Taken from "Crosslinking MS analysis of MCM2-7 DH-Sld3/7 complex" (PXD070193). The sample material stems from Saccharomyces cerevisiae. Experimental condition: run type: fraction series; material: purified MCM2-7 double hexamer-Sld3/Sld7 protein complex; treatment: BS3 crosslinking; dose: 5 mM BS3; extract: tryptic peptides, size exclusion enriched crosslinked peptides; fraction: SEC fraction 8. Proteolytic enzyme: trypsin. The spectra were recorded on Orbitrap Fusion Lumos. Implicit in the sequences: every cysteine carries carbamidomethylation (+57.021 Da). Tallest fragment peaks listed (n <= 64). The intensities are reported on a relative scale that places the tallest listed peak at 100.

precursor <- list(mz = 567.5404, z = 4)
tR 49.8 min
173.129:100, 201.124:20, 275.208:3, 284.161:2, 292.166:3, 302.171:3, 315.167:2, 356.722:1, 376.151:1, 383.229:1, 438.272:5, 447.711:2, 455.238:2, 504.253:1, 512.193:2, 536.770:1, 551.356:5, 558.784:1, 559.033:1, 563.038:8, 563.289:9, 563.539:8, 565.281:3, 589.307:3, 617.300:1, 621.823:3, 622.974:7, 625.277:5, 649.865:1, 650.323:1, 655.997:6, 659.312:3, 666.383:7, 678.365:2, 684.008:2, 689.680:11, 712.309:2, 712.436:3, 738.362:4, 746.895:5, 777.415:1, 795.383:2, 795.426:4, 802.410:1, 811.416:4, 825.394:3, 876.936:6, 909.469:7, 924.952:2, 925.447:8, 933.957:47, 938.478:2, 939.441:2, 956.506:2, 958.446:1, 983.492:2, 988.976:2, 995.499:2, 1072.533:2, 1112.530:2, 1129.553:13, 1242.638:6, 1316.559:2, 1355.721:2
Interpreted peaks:
ion	m/z
y2 +KK	275.208
y3 +Y	438.272
y4 +I	551.356
y5 +D	666.383
y6 +E	795.426
y7 +N	909.469
y7(2+)	455.238
y8 +Y	1072.533
y8(2+)	536.770
y9 +G	1129.553
y9(2+)	565.281
y10 +I	1242.638
y10(2+)	621.823
y11 +L	1355.721
y11(2+)	678.365
y12(2+) +H	746.895
y13(2+) +E	811.416
y14(2+) +M	876.936
y15(2+) +N	933.957
y15(3+)	622.974
y16(2+) +V	983.492
y16(3+)	655.997
y17(3+) +T	689.680
b2 +SL	201.124
b3 +T	302.171
y6-H2O	777.415
y9-NH3	1112.530
y13-H2O(2+)	802.410
y15-H2O(2+)	924.952
y15-NH3(2+)	925.447
b3-H2O	284.161
b4-H2O	383.229
b8-H2O(2+)	447.711
b9-H2O(2+)	504.253
b11-H2O(2+)	589.307
a2	173.129
prec-H2O(4+)	563.038
prec-NH3(4+)	563.289
int(YK)	292.166
int(TVN)	315.167
int(NMEH)	512.193
prec-NH3(4+) iso1	563.539
Peptide candidates:
1. SLTVNMEHLIGYNEDIYKK | 0.99
PTMs: none; Chemical formula: C101H159N25O32S; Calculated monoisotopic mass: 2266.1304 Da; Precursor mass error: +0.9 ppm; Matched intensity: 88%; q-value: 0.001; Source protein: Minichromosome maintenance protein 5 (MCM5, P29496); Precursor neutral mass: 2266.132 Da; Peptide ends: one end was not made by the enzyme